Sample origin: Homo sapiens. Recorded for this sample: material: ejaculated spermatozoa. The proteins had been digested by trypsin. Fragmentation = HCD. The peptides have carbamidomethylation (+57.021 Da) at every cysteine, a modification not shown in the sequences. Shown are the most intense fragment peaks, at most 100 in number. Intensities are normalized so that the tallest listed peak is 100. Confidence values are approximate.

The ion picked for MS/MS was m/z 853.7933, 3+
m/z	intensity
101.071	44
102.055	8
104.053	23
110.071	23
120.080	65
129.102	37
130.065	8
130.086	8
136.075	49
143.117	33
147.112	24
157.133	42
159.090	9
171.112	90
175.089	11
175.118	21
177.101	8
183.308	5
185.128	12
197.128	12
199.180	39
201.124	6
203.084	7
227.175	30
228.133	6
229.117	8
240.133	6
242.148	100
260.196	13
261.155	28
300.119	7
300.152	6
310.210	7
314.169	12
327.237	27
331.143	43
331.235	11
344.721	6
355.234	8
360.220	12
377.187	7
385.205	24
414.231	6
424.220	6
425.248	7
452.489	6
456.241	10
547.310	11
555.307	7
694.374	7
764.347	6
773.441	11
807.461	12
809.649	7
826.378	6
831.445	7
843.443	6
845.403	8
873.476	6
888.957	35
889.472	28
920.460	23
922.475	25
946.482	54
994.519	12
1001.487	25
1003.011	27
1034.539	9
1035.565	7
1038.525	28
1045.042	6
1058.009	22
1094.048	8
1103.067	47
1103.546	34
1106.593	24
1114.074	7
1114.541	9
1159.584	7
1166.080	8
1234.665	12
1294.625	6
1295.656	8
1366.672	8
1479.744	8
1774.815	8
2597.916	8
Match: VAAIEALN(+0.98)DGELQKAIDLFTDAIK, 0.90; or VAAIEALNDGELQ(+0.98)KAIDLFTDAIK, 0.10
The peaks do not settle the modification site.
Mass error: +4.0 ppm
Matched intensity: 55%
Bonds covered: 16 of 23
Precursor neutral mass: 2558.358 Da
Fragment ions, taking the likeliest candidate: {"immonium Q": 101.071, "immonium E": 102.055, "immonium F": 120.080, "y(1)-H2O": 129.102, "y(1)-NH3": 130.086, "a(2)": 143.117, "y(1)": 147.112, "int(AI-CO)": 157.133, "b(2)": 171.112, "int(AI)": 185.128, "int(LN(+0.98)-CO)": 201.124, "int(LN(+0.98))": 229.117, "b(3)": 242.148, "y(2)": 260.196, "int(ALN(+0.98))": 300.152, "int(AIE)": 314.169, "a(4)": 327.237, "y(3)": 331.235, "b(4)": 355.234, "int(AAIE)": 385.205, "y(5)": 547.310, "b(6)": 555.307, "y(6)": 694.374, "y(7)": 807.461, "y(15)²⁺": 831.445, "y(16)²⁺": 888.957, "y(8)": 922.475, "y(17)²⁺": 946.482, "y(18)-NH3²⁺": 994.519, "y(18)²⁺": 1003.011, "y(9)": 1035.565, "y(20)-H2O²⁺": 1094.048, "y(20)²⁺": 1103.067, "y(10)": 1106.593}